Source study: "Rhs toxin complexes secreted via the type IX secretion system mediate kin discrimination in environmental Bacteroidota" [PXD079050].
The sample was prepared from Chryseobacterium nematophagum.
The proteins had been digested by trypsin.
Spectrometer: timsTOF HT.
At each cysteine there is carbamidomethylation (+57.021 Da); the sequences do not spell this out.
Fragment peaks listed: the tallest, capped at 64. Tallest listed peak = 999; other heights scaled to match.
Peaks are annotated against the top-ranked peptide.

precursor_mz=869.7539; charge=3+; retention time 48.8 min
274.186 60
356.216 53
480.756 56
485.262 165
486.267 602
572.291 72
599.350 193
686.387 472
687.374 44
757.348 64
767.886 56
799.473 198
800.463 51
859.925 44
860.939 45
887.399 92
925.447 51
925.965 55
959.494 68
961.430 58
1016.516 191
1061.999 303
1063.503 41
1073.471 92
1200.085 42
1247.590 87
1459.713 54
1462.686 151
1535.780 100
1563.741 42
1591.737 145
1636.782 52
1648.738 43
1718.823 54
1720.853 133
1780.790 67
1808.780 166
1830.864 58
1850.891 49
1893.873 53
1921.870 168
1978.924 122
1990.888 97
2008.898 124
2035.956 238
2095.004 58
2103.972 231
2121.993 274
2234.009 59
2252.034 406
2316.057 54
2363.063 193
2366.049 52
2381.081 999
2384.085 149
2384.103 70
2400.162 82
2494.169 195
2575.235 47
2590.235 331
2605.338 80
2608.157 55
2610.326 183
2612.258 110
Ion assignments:
mz,ion
274.186,y2+
486.267,y4+
599.350,y5+
686.387,y6+
799.473,y7+
959.494,y8+
1016.516,y9+
767.886,y13++
1720.853,y14+
860.939,y14++
925.447,y15++
1978.924,y16+
2035.956,y17+
1061.999,y18++
2252.034,y19+
2381.081,y20+
2494.169,y21+
1247.590,y21++
356.216,b3+
485.262,b4+
572.291,b5+
887.399,b8+
1073.471,b9+
1462.686,b12+
1591.737,b13+
1648.738,b14+
1808.780,b15+
1921.870,b16+
961.430,b16++
2008.898,b17+
2121.993,b18+
2234.009,y19-H2O+
2363.063,y20-H2O+
1990.888,b17-H2O+
2103.972,b18-H2O+
2316.057,b20-H2O+
1563.741,a13+
1780.790,a15+
1893.873,a16+
Matches: {"ILEESGEEWKFNEGCLSIPDVR": "99%"}
Chemical formula: C114H175N29O39S; Mass error: +2.9 ppm; Share of listed intensity explained: 77%; Backbone bonds with an ion: 17 of 21; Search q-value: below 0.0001; Protein: Peptide deformylase (def, A0A3M7LC50); Order not fixed by the main ion series: K10-N12, P19-D20, V21-R22